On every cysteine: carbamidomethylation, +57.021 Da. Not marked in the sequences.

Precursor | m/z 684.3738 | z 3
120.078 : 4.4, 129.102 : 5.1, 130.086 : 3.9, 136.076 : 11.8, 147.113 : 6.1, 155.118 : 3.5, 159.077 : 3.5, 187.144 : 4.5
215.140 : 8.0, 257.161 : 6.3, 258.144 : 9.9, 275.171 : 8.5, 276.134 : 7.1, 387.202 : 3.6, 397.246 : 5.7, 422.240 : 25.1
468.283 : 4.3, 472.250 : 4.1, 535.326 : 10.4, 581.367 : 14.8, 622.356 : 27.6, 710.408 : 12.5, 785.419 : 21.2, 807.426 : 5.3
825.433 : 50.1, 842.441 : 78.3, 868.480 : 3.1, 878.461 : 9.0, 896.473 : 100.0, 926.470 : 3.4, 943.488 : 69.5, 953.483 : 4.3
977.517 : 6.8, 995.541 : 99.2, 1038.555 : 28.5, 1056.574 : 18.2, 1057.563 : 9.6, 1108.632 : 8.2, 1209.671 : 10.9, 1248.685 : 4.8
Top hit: [+26.0157]-KLEALEDAVLTGYSLFQK
Est. probability: 85%
Runners-up: none
Mods: an acetaldehyde adduct on the N-terminus | Error: +0.4 ppm | Intensity explained: 97% | Backbone bonds with an ion: 16 of 17 | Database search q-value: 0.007 | Observed mass: 2050.100 Da | Order taken from the database: L2-E3
Assignments: b8+ (896.473), b9+ (995.541), y7+ (842.441), y8+ (943.488), b7+ (825.433), y9-H2O+ (1038.555), y5+ (622.356), y3+ (422.240), y6+ (785.419), y9+ (1056.574), b5+ (581.367), b6+ (710.408), immonium Y (136.076), b11+ (1209.671), y4+ (535.326), y2-NH3+ (258.144), b8-H2O+ (878.461), y2+ (275.171), b10+ (1108.632), int. LT (215.140), int. FQ (276.134), y2-H2O+ (257.161), y1+ (147.113), b3+ (397.246), b7-H2O+ (807.426), y1-H2O+ (129.102), b12-H2O+ (1248.685), int. LT-CO (187.144), immonium F (120.078), b4+ (468.283), y8++ (472.250), y1-NH3+ (130.086), b1+ (155.118), int. TG (159.077), y8-NH3+ (926.470), a8+ (868.480)

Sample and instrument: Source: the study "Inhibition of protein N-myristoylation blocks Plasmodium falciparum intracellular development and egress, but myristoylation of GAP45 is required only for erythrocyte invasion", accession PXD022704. This one is from Plasmodium falciparum 3D7. Saponin-lysed parasites; YnMyr-labelled proteins clicked to AzTB biotin, neutravidin-enriched, reduced, alkylated, on-bead trypsin digested, StageTip desalted; nanoLC C18 50 cm, Q Exactive DDA HCD, label-free quantification. Cleavage enzyme: trypsin. Recorded on Q Exactive.